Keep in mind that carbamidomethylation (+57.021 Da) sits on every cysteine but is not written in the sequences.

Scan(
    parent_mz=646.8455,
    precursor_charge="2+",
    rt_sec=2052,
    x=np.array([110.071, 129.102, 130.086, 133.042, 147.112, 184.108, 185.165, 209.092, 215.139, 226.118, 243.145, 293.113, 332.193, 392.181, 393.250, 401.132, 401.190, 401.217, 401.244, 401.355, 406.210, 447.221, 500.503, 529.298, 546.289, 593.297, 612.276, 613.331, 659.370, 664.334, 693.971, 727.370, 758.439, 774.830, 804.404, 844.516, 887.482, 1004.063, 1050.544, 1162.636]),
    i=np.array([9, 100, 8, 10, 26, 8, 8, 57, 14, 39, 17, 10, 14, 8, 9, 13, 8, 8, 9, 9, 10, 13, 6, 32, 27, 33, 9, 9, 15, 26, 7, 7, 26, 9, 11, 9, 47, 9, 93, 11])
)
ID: NKYEVLVDNAK, probability 99%
Molecular formula: C57H93N15O19 | Matched intensity: 57% | Bond coverage: 8 of 10 | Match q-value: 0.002 | Observed mass: 1291.676 Da
Assigned peaks:
129.102 → y1-H2O
130.086 → y1-NH3
147.112 → y1
226.118 → b2-NH3
243.145 → b2
293.113 → YE internal
332.193 → y3
392.181 → YEV internal
406.210 → b3
447.221 → y4
546.289 → y5
659.370 → y6
758.439 → y7
887.482 → y8
1050.544 → y9

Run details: The specimen is from Schistosoma mansoni. Sample conditions: material: esophageal fragment of adult worm; time: adult, 45 days after mouse infection. Digested with trypsin. Data acquired on Q Exactive HF.